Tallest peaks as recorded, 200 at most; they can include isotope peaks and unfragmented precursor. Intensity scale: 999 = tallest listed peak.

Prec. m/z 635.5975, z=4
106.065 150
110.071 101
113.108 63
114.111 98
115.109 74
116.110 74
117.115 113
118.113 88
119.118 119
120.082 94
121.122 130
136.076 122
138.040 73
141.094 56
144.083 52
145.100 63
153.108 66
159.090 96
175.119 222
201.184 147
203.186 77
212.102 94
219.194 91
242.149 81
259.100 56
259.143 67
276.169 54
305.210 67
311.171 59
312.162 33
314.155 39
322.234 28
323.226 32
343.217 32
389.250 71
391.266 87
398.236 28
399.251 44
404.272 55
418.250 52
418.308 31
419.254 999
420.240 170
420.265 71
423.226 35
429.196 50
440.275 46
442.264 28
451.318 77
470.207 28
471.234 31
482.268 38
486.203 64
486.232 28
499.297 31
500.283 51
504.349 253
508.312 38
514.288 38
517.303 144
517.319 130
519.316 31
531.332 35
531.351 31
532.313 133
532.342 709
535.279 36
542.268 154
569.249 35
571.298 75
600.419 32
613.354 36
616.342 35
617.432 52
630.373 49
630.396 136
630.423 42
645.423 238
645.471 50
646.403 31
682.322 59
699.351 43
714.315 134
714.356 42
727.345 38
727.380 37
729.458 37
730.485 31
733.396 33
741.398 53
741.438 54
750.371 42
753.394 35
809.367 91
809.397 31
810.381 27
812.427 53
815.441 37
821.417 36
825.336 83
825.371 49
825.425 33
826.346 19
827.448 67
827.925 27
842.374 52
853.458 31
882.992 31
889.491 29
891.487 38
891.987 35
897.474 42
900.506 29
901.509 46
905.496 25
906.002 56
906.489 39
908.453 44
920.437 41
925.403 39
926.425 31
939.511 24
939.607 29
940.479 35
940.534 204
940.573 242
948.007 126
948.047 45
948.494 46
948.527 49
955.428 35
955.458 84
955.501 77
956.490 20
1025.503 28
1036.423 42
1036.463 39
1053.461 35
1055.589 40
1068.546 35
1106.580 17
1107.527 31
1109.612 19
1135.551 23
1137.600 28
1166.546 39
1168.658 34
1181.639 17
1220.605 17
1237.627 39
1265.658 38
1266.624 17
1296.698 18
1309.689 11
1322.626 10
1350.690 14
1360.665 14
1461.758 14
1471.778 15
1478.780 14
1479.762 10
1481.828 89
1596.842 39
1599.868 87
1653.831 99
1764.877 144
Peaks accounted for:
* 451.318 = y1 +K(itraq8)
* 645.423 = y3 +PP
* 323.226 = y3²⁺
* 508.312 = y6²⁺ +EQI
* 419.254 = b1 +(itraq8)-N
* 714.356 = b4 +HAS
* 827.448 = b5 +L
* 1296.698 = b9
* 1653.831 = b13
* 891.487 = b14²⁺ +Q
* 948.007 = b15²⁺ +I
* 531.351 = y2-NH3
* 499.297 = y6-H2O²⁺
* 1168.658 = y8-H2O
* 613.354 = y9-H2O²⁺
* 948.047 = y15-H2O²⁺
* 948.527 = y15-NH3²⁺
* 1764.877 = b14-NH3
* 939.511 = b15-NH3²⁺
* 391.266 = a1
* 110.071 = imm H
* 159.090 = imm W
* 305.210 = whole tag
* 113.108 = tag reporter
* 114.111 = tag reporter
* 115.109 = tag reporter
* 116.110 = tag reporter
* 117.115 = tag reporter
* 118.113 = tag reporter
* 119.118 = tag reporter
* 121.122 = tag reporter
* 891.987 = b14²⁺ isotope
* 948.494 = b15²⁺ isotope
Interpretation: (itraq8)-NHASLALWVGGNEQIPPK(itraq8)
Match confidence: 0.90
Formula: C101[13C]14H183N31[15N]2O31
Precursor mass error: -22.0 ppm
Cleavages seen: 9 of 17
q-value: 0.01

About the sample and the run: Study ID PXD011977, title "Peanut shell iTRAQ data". Organism: Arachis hypogaea. Conditions of this sample: run type: fraction series; material: shell; extract: high-pH reversed-phase peptide fraction; itraq channels: mixed treatment conditions. The sample was digested using trypsin. Note that the instrument was TripleTOF 5600.